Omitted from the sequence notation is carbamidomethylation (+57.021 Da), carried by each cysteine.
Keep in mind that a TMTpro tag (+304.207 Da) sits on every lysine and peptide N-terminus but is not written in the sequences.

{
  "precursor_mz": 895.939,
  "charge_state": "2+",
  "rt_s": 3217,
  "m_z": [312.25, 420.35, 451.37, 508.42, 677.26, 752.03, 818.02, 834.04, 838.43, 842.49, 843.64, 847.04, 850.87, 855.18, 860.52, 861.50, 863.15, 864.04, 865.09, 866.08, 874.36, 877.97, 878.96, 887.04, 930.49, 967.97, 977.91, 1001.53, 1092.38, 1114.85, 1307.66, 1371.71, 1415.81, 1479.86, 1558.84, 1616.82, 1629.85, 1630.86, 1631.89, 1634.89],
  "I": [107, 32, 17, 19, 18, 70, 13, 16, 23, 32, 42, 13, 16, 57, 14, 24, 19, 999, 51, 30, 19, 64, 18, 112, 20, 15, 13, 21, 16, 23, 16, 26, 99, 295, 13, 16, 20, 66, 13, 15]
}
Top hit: DM[Oxidation]TYVALSYDHR
Confidence: 99%
Other candidates: none close
PTMs: oxidation on M2
Chemical formula: C72[13C]7H120N18[15N]2O25S
Explained intensity: 28%
Bonds covered: 5 of 11
From protein: Dihydrolipoamide acetyltransferase component of pyruvate dehydrogenase complex (sucB, A0A5P2AWT5)
Location: 562-573
Species: Streptomyces venezuelae
Ion assignments: y2 = 312.25 | b1 = 420.35 | y7-H2O = 843.64 | y7 = 861.50 | precursor-H2O++ = 887.04 | b5 = 930.49 | b6 = 1001.53 | y11 = 1371.71 | b10 = 1479.86 | b11 = 1616.82

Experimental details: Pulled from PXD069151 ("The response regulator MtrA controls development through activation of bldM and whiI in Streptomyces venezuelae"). Taxonomy: Streptomyces venezuelae. Experimental condition: strain: NRRL B-65442; material: mycelium from agar colonies; time: 5 days; mixed channels: wild type and mtrA deletion, each on MYM agar and R2YE agar; genome: NZ_CP018074.1. The peptides come from proteins digested with trypsin. Instrument: Orbitrap Eclipse (fragmentation by CID). Fragments were measured at unit resolution, so match them within 0.5 m/z.